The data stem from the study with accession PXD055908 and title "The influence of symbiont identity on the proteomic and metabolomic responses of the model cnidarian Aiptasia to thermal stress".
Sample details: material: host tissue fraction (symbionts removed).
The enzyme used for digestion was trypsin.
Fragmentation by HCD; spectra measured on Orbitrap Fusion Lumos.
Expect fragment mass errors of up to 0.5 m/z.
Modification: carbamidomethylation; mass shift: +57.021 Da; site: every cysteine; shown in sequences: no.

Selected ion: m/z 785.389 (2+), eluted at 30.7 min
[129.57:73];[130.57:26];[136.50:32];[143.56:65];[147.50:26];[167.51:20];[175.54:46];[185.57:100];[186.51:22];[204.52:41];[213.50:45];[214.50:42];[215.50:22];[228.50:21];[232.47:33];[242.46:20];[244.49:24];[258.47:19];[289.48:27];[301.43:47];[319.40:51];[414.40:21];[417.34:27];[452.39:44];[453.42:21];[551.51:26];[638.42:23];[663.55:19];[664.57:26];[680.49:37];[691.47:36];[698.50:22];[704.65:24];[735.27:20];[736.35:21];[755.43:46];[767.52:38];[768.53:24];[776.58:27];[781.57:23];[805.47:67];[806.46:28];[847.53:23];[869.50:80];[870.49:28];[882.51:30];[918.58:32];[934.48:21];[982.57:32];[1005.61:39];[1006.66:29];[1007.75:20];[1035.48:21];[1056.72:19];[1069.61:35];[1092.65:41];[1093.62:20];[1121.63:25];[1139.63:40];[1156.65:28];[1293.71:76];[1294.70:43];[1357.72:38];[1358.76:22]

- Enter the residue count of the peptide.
  The peptide has 15 residues.

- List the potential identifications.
  VLGGSSSINGM[Oxidation]VYNR
Probability: 99%

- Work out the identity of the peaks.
  869.50  y7
755.43  y6
452.39  y3
1357.72  y13
680.49  y5-H2O
1069.61  y9
982.57  y8
1156.65  y10
870.49  y7 isotope
776.58  precursor-H2O++
551.51  y4
698.50  y5
1358.76  y13 isotope
414.40  b5

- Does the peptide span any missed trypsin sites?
  There are none.